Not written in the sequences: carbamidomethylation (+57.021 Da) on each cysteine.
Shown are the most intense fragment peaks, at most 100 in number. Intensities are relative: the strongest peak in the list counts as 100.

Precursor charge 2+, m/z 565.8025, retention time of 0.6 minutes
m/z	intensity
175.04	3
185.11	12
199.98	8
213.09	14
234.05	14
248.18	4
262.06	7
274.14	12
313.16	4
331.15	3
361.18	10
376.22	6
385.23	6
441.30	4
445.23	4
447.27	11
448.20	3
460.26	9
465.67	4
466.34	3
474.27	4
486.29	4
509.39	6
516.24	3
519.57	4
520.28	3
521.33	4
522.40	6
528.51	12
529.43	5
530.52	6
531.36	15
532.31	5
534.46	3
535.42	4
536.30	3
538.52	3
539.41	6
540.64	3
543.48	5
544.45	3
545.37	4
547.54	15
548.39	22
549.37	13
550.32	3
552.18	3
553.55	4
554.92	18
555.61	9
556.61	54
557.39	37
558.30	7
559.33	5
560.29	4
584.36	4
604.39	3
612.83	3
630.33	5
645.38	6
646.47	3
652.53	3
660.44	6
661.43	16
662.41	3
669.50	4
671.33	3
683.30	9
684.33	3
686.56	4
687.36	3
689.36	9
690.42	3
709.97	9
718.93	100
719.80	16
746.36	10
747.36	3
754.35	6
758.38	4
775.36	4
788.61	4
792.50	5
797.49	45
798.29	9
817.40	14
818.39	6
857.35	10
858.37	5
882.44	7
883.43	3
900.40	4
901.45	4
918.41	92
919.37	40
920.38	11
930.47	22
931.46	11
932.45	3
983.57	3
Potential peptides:
1. LVGDTSLNSPK (secure)
Molecular formula: C48H83N13O18
Bonds covered: 5 of 10
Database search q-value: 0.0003
Precursor neutral mass: 1129.590 Da
Fragment assignments: y3+ (331.15), y4+ (445.23), y6+ (645.38), y7+ (746.36), y9+ (918.41), b2+ (213.09), b4+ (385.23), b5+ (486.29), y3-H2O+ (313.16), y9-H2O+ (900.40), a2+ (185.11), precursor-H2O++ (556.61), y6+ isotope (646.47), y7+ isotope (747.36), y9+ isotope (919.37)

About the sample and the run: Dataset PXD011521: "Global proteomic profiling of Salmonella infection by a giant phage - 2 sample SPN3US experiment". Peptides were generated by digestion with trypsin. The spectra were recorded on LTQ Orbitrap Velos. Expect fragment mass errors of up to 0.5 m/z.